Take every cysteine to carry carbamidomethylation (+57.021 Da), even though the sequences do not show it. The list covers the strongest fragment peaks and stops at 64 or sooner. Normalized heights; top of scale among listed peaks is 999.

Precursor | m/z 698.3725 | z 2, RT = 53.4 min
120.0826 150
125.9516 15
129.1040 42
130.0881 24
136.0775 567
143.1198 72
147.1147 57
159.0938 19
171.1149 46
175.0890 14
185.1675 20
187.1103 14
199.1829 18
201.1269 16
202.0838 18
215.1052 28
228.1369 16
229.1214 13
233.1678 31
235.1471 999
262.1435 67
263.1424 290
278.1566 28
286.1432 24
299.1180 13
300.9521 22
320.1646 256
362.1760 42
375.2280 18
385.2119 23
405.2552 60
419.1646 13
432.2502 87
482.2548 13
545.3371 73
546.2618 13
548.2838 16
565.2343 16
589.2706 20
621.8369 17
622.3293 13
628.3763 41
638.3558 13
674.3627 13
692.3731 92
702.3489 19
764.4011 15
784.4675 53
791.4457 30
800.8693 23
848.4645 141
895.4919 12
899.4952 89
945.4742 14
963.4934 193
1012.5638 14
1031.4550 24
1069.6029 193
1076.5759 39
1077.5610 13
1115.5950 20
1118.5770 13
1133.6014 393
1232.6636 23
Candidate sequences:
1) YVGLDGVM(ox)LGIDK | very strong, 99%
Theoretical neutral mass: 1394.7116 Da; Error: +13.5 ppm; From protein: Transketolase (tkt, A0AAW8R8E8); Species: Carnobacterium divergens
Peak annotations: 235.15 a2+ | 136.08 Imm-Y | 1133.60 y11+ | 263.14 b2+ | 320.16 b3+ | 1069.60 y11-CH4SO+ | 963.49 y9+ | 848.46 y8+ | 692.37 y6+ | 899.50 y9-CH4SO+ | 432.25 y4+ | 545.34 y5+ | 143.12 GL-CO internal | 262.14 y2+ | 147.11 y1+ | 784.47 y8-CH4SO+ | 171.11 GL internal | 129.10 y1-H2O+ | 628.38 y6-CH4SO+ | 1076.58 y10+ | 791.45 y7+ | 130.09 y1-NH3+ | 286.14 GLD internal | 1232.66 y12+ | 385.21 VGLD internal | 1115.60 y11-H2O+ | 375.23 y3+ | 548.28 b5+ | 201.13 LD-CO internal | 945.47 y9-H2O+ | 229.12 LD internal | 482.25 y9++ | 674.36 y6-H2O+ | 419.16 DGVM(ox) internal

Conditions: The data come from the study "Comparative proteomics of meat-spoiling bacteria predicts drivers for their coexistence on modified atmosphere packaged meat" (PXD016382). Conditions of this sample: material: bacterial cells; medium: meat simulation medium; time: exponential growth phase. Proteins were digested with trypsin. Data were collected with HCD fragmentation on Q Exactive HF-X.